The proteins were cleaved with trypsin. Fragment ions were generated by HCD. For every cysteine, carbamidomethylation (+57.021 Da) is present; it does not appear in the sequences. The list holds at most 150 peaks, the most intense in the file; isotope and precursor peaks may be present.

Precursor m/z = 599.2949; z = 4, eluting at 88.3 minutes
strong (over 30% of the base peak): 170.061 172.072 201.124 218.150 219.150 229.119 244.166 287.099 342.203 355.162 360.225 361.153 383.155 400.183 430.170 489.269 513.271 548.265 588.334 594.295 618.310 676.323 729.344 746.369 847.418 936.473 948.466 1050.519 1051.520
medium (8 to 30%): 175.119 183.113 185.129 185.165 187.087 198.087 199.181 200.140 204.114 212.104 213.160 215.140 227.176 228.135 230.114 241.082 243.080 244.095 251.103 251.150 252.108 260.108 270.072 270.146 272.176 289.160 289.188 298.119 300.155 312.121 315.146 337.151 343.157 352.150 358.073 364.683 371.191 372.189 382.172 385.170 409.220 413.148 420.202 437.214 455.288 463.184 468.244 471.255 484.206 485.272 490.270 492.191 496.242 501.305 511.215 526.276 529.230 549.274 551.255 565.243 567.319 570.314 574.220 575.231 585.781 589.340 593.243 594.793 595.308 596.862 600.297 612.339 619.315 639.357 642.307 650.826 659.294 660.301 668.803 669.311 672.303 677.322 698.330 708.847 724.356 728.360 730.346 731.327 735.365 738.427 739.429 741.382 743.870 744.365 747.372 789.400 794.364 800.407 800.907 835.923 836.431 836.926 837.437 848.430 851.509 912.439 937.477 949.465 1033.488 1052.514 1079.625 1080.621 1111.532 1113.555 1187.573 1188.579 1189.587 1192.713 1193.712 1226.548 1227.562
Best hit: GNDLLVEIWQDYTTQEEAAAK
Reliability: 99%
Modified residues: none
Elemental formula: C105H160N26O38
Cleavages seen: 16 of 20
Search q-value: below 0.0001
Observed mass: 2393.150 Da
Order not fixed by the main ion series: G1-N2, I8-Q10, A20-K21
Fragment assignments:
218.150 → y2 +AK
289.188 → y3 +A
360.225 → y4 +A
489.269 → y5 +E
618.310 → y6 +E
746.369 → y7 +Q
847.418 → y8 +T
948.466 → y9 +T
1111.532 → y10 +Y
1226.548 → y11 +D
172.072 → b2 +GN
287.099 → b3 +D
400.183 → b4 +L
513.271 → b5 +L
612.339 → b6 +V
741.382 → b7 +E
200.140 → y2-H2O
201.124 → y2-NH3
471.255 → y5-H2O
728.360 → y7-H2O
729.344 → y7-NH3
364.683 → y7-H2O++
668.803 → y12-H2O++
270.072 → b3-NH3
382.172 → b4-H2O
383.155 → b4-NH3
496.242 → b5-NH3
595.308 → b6-NH3
724.356 → b7-NH3
372.189 → a4
485.272 → a5
342.203 → int. DLL
430.170 → int. WQD
455.288 → int. LLVE
490.270 → y5 isotope
619.315 → y6 isotope
730.346 → y7-NH3 isotope
747.372 → y7 isotope
949.465 → y9 isotope
1227.562 → y11 isotope